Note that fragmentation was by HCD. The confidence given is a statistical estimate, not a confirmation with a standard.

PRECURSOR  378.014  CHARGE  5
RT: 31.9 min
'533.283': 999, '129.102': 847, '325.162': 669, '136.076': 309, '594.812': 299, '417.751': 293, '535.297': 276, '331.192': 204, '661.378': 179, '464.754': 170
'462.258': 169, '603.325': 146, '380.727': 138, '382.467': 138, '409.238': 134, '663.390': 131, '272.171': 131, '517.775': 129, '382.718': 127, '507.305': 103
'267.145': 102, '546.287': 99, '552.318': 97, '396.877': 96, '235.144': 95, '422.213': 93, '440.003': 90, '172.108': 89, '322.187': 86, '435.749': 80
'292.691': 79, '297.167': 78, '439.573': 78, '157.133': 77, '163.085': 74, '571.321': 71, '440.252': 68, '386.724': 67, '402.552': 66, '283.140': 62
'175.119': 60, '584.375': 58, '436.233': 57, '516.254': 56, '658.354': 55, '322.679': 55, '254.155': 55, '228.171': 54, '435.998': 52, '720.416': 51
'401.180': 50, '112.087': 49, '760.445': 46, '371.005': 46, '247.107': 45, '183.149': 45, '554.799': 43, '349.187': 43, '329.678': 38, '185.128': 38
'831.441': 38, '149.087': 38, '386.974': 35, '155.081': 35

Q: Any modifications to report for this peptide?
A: The answer is no.

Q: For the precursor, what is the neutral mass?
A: The expression (m/z − 1.00728) × 5 evaluates to 1885.034 Da.

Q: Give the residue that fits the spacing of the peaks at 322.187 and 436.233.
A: A gap of 114.046 fits asparagine (N), residue mass 114.043.

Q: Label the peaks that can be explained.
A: 175.119 [y1]; 322.187 [y2]; 436.233 [y3]; 533.283 [y4]; 267.145 [y4++]; 661.378 [y5]; 331.192 [y5++]; 760.445 [y6]; 380.727 [y6++]; 254.155 [y6+++]; 462.258 [y7++]; 554.799 [y9++]; 603.325 [y10++]; 402.552 [y10+++]; 516.254 [y4-NH3]; 322.679 [y5-NH3++]; 517.775 [y8-NH3++]; 546.287 [y9-NH3++]; 594.812 [y10-NH3++]; 325.162 [b3-H2O]; 163.085 [b3-H2O++]; 422.213 [b4-H2O]; 535.297 [b5-H2O]; 663.390 [b6-H2O]; 409.238 [b8-H2O++]; 155.081 [int. PG]; 228.171 [int. VK]; 283.140 [int. PGQ]; 112.087 [immonium R-NH3]; 136.076 [immonium Y]

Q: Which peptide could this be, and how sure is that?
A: EGRPLKPGQYVKPNFR, probability 0.99